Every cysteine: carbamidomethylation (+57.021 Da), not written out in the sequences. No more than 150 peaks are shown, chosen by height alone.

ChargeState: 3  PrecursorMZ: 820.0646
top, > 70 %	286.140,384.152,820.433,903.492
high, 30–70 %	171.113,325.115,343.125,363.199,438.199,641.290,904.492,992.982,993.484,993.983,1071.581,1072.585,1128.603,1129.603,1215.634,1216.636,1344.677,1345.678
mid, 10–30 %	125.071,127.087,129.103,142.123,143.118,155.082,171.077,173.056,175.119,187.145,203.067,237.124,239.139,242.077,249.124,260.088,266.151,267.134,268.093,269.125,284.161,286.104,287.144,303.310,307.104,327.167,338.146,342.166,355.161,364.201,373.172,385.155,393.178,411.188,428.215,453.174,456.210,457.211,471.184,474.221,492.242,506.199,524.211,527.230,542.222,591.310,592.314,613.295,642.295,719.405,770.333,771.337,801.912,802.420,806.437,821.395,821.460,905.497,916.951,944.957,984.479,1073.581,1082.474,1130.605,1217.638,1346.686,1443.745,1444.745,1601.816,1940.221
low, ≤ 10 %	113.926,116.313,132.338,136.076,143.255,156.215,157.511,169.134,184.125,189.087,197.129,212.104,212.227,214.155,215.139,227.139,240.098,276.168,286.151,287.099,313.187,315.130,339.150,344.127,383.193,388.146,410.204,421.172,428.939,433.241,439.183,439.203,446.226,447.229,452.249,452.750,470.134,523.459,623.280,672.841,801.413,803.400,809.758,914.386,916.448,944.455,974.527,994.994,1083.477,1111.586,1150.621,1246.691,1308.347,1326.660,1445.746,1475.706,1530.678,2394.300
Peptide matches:
1) LGDSTPGGGDSAVESGPAPSKVESTR 99%
Matched intensity: 59% | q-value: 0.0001 | Taxon: Mus musculus | Measured neutral mass: 2457.172 Da | Stretches of unproven order: L1-G2, G7-D10, S11-A12
Explained peaks: internal-PG-28 (127.087), a2 (143.118), internal-PG (155.082), internal-ST-18 (171.077), b2 (171.113), internal-GD (173.056), y1 (175.119), internal-ST (189.087), internal-DS (203.067), internal-PGG (212.104), internal-GDS-18 (242.077), internal-GDS (260.088), internal-PAP (266.151), internal-PGGG (269.125), y2 (276.168), b3 (286.140), internal-GGGD (287.099), b3 isotope (287.144), internal-PSK (313.187), b4-18 (355.161), y3 (363.199), y3 isotope (364.201), b4 (373.172), internal-PGGGD (384.152), internal-PGGGD isotope (385.155), a5 (446.226), y8^2+ (452.249), y8^2+ isotope (452.750), b5-18 (456.210), b5-18 isotope (457.211), internal-PGGGDS (471.184), b5 (474.221), y4 (492.242), y5 (591.310), y5 isotope (592.314), y13^2+ (672.841), y6 (719.405), y16^2+ (801.413), y7 (806.437), y8 (903.492), y8 isotope (904.492), y8 2nd isotope (905.497), y20^2+ (944.455), y9 (974.527), y21-17^2+ (984.479), y21^2+ (992.982), y21^2+ isotope (993.484), y21^2+ 2nd isotope (993.983), y10 (1071.581), y10 isotope (1072.585), y10 2nd isotope (1073.581), y11-17 (1111.586), y11 (1128.603), y11 isotope (1129.603), y11 2nd isotope (1130.605), y12 (1215.634), y12 isotope (1216.636), y12 2nd isotope (1217.638), y13-18 (1326.660), y13 (1344.677), y13 isotope (1345.678), y13 2nd isotope (1346.686), y14 (1443.745), y14 isotope (1444.745), y14 2nd isotope (1445.746), y16 (1601.816)

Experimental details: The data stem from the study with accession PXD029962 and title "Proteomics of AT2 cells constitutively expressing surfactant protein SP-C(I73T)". This one is from Mus musculus. Sample conditions: strain: C57BL/6J; material: isolated lung alveolar type 2 cells; genotype: Sftpc I73T knock-in (I73T/CreERT). Protease: trypsin. Tandem mass spectra were obtained on Q Exactive HF by means of HCD fragmentation.